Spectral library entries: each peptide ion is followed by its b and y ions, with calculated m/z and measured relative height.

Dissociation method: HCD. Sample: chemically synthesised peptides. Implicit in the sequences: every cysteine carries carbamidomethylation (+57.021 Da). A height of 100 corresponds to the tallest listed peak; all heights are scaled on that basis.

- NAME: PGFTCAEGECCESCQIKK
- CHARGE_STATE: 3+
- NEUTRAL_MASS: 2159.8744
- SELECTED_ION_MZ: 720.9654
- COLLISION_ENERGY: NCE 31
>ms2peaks
147.113[62.0] "y(1)"
155.081[100.0] "b(2)"
275.208[65.0] "y(2)"
302.150[43.0] "b(3)"
388.292[15.0] "y(3)"
403.198[34.0] "b(4)"
516.350[12.0] "y(4)"
526.747[26.0] "y(8)++"
563.228[32.0] "b(5)"
606.762[53.0] "y(9)++"
634.265[50.0] "b(6)"
676.381[16.0] "y(5)"
699.794[53.0] "y(11)++"
763.413[76.0] "y(6)"
764.315[38.0] "y(12)++"
799.834[36.0] "y(13)++"
820.329[30.0] "b(8)"
879.849[68.0] "y(14)++"
892.456[58.0] "y(7)"
930.373[55.0] "y(15)++"
949.372[59.0] "b(9)"
1032.418[58.0] "y(17)++"
1052.486[75.0] "y(8)"
1109.403[14.0] "b(10)"
1212.517[45.0] "y(9)"
//

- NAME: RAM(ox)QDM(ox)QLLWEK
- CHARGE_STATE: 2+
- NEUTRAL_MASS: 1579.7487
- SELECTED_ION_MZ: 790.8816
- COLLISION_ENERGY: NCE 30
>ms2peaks
147.113[39.0] "y(1)"
276.155[52.0] "y(2)"
447.184[30.0] "b(7)++"
462.235[100.0] "y(3)"
503.726[43.0] "b(8)++"
560.268[26.0] "b(9)++"
575.319[29.0] "y(4)"
618.266[23.0] "b(5)"
653.308[23.0] "b(10)++"
688.403[5.0] "y(5)"
893.360[24.0] "b(7)"
963.497[15.0] "y(7)"
1006.444[37.0] "b(8)"
1119.529[92.0] "b(9)"
1305.608[27.0] "b(10)"
1434.650[14.0] "b(11)"
//

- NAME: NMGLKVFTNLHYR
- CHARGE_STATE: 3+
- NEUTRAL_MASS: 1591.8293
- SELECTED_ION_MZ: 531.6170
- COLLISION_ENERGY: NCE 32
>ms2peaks
175.119[48.0] "y(1)"
238.124[25.0] "y(3)++"
246.091[41.0] "b(2)"
294.666[19.0] "y(4)++"
303.112[28.0] "b(3)"
338.182[44.0] "y(2)"
351.688[8.0] "y(5)++"
402.212[15.0] "y(6)++"
416.196[8.0] "b(4)"
475.241[94.0] "y(3)"
475.746[42.0] "y(7)++"
525.280[35.0] "y(8)++"
544.291[3.0] "b(5)"
588.325[35.0] "y(4)"
589.327[68.0] "y(9)++"
643.360[15.0] "b(6)"
645.870[16.0] "y(10)++"
674.380[100.0] "y(11)++"
702.368[41.0] "y(5)"
739.900[34.0] "y(12)++"
790.428[6.0] "b(7)"
803.416[47.0] "y(6)"
891.476[6.0] "b(8)"
950.484[97.0] "y(7)"
1005.519[8.0] "b(9)"
1049.553[46.0] "y(8)"
1118.603[3.0] "b(10)"
1177.648[3.0] "y(9)"
//

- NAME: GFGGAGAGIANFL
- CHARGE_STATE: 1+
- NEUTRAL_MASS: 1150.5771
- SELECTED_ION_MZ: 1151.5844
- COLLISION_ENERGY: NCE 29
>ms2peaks
262.119[27.0] "b(3)"
279.170[29.0] "y(2)"
319.140[8.0] "b(4)"
390.177[29.0] "b(5)"
393.213[23.0] "y(3)"
447.199[26.0] "b(6)"
464.250[28.0] "y(4)"
518.236[52.0] "b(7)"
575.257[74.0] "b(8)"
634.356[22.0] "y(6)"
688.341[100.0] "b(9)"
705.393[22.0] "y(7)"
759.378[92.0] "b(10)"
762.414[29.0] "y(8)"
873.421[39.0] "b(11)"
947.495[25.0] "y(11)"
1020.490[86.0] "b(12)"
//

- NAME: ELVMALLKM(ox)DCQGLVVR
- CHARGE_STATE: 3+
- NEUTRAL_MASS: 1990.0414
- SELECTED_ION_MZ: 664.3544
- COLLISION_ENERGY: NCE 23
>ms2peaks
175.119[4.6] "y(1)"
243.134[40.0] "b(2)"
274.187[3.1] "y(2)"
342.202[23.1] "b(3)"
373.256[9.2] "y(3)"
416.229[3.1] "y(7)++"
473.243[3.1] "b(4)"
486.340[4.6] "y(4)"
543.361[24.6] "y(5)"
544.280[7.7] "b(5)"
547.260[3.1] "y(9)++"
580.806[3.1] "b(10)++"
611.308[40.0] "y(10)++"
657.364[6.2] "b(6)"
667.850[64.6] "y(11)++"
671.420[12.3] "y(6)"
724.392[67.7] "y(12)++"
759.910[96.9] "y(13)++"
770.448[4.6] "b(7)"
825.430[100.0] "y(14)++"
831.451[3.1] "y(7)"
874.965[66.2] "y(15)++"
946.477[3.1] "y(8)"
1093.513[3.1] "y(9)"
//

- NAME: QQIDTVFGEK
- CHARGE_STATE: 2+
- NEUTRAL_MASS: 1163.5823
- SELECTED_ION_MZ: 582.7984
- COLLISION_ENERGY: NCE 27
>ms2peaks
147.113[10.0] "y(1)"
257.124[13.0] "b(2)"
276.155[4.0] "y(2)"
333.177[25.0] "y(3)"
370.208[3.0] "b(3)"
454.740[8.0] "y(8)++"
480.245[39.0] "y(4)"
579.314[19.0] "y(5)"
680.361[38.0] "y(6)"
795.388[100.0] "y(7)"
908.472[71.0] "y(8)"
1036.531[3.0] "y(9)"
//

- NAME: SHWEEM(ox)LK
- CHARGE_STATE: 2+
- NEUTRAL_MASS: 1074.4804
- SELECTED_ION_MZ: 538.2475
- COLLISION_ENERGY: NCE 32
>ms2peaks
147.113[16.0] "y(1)"
225.098[100.0] "b(2)"
260.197[9.0] "y(2)"
407.232[5.0] "y(3)"
408.653[2.0] "b(6)++"
411.178[13.0] "b(3)"
494.731[16.0] "y(7)++"
536.275[6.0] "y(4)"
540.220[6.0] "b(4)"
665.317[11.0] "y(5)"
669.263[9.0] "b(5)"
816.298[9.0] "b(6)"
851.397[48.0] "y(6)"
929.382[2.0] "b(7)"
//

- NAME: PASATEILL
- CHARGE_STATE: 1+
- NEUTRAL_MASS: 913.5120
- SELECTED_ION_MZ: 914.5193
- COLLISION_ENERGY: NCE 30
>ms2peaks
132.102[1.0] "y(1)"
169.097[14.0] "b(2)"
245.186[3.0] "y(2)"
256.129[23.0] "b(3)"
327.166[29.0] "b(4)"
428.214[21.0] "b(5)"
557.257[100.0] "b(6)"
670.341[63.0] "b(7)"
783.425[16.0] "b(8)"
//

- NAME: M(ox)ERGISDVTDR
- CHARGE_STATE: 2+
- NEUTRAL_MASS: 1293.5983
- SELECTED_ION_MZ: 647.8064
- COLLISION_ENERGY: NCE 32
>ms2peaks
175.119[96.9] "y(1)"
391.194[3.1] "y(3)"
403.179[3.1] "b(7)++"
433.186[3.1] "b(3)"
490.262[100.0] "y(4)"
509.767[40.6] "y(9)++"
574.289[9.4] "y(10)++"
603.292[3.1] "b(5)"
605.289[6.2] "y(5)"
692.321[31.2] "y(6)"
805.351[62.5] "b(7)"
862.427[37.5] "y(8)"
904.419[15.6] "b(8)"
1120.494[37.5] "b(10)"
//

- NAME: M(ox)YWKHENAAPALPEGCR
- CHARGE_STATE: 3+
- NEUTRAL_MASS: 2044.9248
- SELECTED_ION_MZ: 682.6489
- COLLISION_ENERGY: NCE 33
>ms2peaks
175.119[17.0] "y(1)"
309.637[15.0] "y(5)++"
311.106[7.0] "b(2)"
366.179[4.0] "y(6)++"
392.171[22.0] "y(3)"
450.224[5.0] "y(8)++"
497.185[9.0] "b(3)"
503.216[10.0] "b(7)++"
521.214[9.0] "y(4)"
538.735[14.0] "b(8)++"
574.253[9.0] "b(9)++"
618.266[96.0] "y(5)"
622.779[5.0] "b(10)++"
731.350[25.0] "y(6)"
802.388[18.0] "y(7)"
899.440[100.0] "y(8)"
970.477[7.0] "y(9)"
1076.462[4.0] "b(8)"
1147.499[7.0] "b(9)"
//

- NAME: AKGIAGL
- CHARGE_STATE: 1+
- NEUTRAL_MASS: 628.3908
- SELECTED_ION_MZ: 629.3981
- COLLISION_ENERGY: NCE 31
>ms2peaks
132.102[4.5] "y(1)"
189.123[9.0] "y(2)"
200.139[39.3] "b(2)"
257.161[25.9] "b(3)"
260.160[38.2] "y(3)"
370.245[100.0] "b(4)"
430.266[21.4] "y(5)"
441.282[65.2] "b(5)"
498.303[18.0] "b(6)"
558.361[21.4] "y(6)"
//